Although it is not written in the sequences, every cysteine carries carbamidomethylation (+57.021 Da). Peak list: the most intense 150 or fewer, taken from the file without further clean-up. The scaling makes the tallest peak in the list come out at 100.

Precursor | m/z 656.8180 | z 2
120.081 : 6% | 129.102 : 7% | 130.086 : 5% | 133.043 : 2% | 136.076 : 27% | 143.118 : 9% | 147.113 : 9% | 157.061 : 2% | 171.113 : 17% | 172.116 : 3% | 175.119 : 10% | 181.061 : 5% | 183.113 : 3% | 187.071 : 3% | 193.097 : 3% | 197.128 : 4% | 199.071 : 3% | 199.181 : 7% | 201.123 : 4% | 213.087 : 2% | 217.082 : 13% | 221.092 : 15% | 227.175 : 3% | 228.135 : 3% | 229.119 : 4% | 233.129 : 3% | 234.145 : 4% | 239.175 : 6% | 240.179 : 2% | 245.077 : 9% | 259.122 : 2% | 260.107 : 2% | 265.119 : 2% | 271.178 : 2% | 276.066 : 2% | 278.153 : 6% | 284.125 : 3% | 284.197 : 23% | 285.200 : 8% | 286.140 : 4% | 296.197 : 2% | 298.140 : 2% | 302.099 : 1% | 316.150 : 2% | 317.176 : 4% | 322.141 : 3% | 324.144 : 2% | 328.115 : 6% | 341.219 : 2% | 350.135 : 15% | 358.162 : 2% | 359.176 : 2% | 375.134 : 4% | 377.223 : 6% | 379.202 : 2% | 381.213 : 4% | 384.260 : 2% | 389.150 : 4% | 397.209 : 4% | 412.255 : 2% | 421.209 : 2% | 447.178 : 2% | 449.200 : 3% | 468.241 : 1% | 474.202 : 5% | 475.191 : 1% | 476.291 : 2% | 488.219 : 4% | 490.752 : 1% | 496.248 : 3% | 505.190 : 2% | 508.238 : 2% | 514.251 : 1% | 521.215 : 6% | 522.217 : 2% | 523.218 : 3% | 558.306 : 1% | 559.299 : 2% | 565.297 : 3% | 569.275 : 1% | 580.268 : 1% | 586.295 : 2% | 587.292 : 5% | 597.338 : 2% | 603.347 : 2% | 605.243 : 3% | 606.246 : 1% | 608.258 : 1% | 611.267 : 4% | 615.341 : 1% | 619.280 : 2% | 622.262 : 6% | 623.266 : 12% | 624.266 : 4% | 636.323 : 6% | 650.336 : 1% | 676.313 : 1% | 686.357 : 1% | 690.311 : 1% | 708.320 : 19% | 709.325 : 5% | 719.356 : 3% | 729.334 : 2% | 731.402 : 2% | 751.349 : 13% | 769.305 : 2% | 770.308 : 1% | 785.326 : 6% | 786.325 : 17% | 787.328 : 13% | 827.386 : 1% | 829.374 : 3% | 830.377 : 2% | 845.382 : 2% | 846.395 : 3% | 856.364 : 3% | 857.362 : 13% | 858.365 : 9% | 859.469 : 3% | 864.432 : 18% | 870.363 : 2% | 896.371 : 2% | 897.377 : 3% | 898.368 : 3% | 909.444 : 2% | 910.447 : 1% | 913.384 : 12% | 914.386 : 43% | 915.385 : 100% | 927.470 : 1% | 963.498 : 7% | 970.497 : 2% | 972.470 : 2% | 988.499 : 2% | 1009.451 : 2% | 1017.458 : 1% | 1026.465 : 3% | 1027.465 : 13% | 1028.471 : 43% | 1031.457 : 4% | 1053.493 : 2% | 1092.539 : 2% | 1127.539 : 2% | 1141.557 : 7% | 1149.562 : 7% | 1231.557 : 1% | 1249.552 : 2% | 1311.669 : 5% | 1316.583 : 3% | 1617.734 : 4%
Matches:
1. YGEVIDCVVMK - 99%
Mods: only the fixed ones
Formula: C57H93N13O18S2
Calculated monoisotopic mass: 1311.6203 Da
Error: +0.9 ppm
Share of listed intensity explained: 19%
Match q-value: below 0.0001
Stretches of unproven order: none
Fragment matches: y1 = 147.11, y2 = 278.15, y3 = 377.22, y4 = 476.29, y5 = 636.32, y6 = 751.35, y7 = 864.43, y8 = 963.50, y9 = 1092.54, y10 = 1149.56, b2 = 221.09, b3 = 350.14, b4 = 449.20, y1-H2O = 129.10, y1-NH3 = 130.09, a2 = 193.10, a3 = 322.14, a4 = 421.21, Imm-C(cam) = 133.04, Imm-Y = 136.08
Looks chimeric with: GLLLGAYTGCER (2+), giving b2 = 171.11, y1 = 175.12, b3 = 284.20, y4 = 521.22, y5 = 622.26, y6 = 785.33, y7 = 856.36, y8 = 913.38, y9 = 1026.47

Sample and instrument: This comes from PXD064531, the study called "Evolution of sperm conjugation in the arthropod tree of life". The sample: organism: Cuerna striata; material: spermatostyles (pooled from several males); extract: SDS-PAGE gel slice, in-gel tryptic digest; fraction: gel slice 3. Proteins were subjected to digestion with trypsin. Instrument | Orbitrap Fusion Lumos.